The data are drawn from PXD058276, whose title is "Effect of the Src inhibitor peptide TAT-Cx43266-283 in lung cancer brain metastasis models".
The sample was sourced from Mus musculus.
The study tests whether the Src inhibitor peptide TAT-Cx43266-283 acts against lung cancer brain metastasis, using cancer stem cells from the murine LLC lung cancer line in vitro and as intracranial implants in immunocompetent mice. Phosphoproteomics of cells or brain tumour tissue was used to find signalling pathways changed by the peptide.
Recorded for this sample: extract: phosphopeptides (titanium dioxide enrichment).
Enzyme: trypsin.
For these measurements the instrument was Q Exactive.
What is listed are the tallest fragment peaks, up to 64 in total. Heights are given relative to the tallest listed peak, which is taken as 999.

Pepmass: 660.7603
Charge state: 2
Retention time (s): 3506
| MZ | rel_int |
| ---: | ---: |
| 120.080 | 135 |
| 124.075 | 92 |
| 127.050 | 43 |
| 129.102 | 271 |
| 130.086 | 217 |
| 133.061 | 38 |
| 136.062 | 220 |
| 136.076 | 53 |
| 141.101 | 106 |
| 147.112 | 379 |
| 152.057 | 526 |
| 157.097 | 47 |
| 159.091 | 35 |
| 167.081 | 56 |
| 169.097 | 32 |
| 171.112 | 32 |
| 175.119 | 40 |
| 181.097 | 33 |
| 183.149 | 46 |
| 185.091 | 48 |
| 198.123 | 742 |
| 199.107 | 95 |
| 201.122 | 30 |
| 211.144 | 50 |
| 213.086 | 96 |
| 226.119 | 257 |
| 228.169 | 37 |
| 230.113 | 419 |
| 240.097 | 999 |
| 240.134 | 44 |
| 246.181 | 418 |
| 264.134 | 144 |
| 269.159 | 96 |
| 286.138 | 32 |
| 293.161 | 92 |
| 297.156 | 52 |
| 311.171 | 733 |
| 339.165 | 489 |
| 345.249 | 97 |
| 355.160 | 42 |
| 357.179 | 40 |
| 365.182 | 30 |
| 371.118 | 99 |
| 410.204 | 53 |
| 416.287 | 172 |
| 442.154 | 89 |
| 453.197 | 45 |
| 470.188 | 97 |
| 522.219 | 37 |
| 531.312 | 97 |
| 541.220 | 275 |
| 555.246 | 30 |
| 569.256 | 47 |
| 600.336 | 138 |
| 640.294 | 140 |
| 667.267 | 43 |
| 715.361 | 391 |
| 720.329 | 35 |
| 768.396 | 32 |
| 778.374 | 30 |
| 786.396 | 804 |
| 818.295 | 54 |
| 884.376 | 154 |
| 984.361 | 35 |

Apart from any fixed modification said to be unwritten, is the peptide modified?
Yes. Modification list: acetylation on the N-terminus, phosphorylation on S3 and phosphorylation on S7.

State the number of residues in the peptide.
12 residues in total.

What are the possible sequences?
(+42.01)-AGS(+79.97)VADS(+79.97)DAVVK, probability 0.99

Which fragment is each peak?
147.112 = y1 | 246.181 = y2 | 345.249 = y3 | 416.287 = y4 | 531.312 = y5 | 884.376 = y8 | 129.102 = y1-18 | 130.086 = y1-17 | 228.169 = y2-18 | 600.336 = y6-98 | 715.361 = y7-98 | 786.396 = y8-98 | 555.246 = y11-98(2+) | 240.097 = b3-98 | 339.165 = b4-98 | 410.204 = b5-98 | 171.112 = VA internal | 286.138 = VAD internal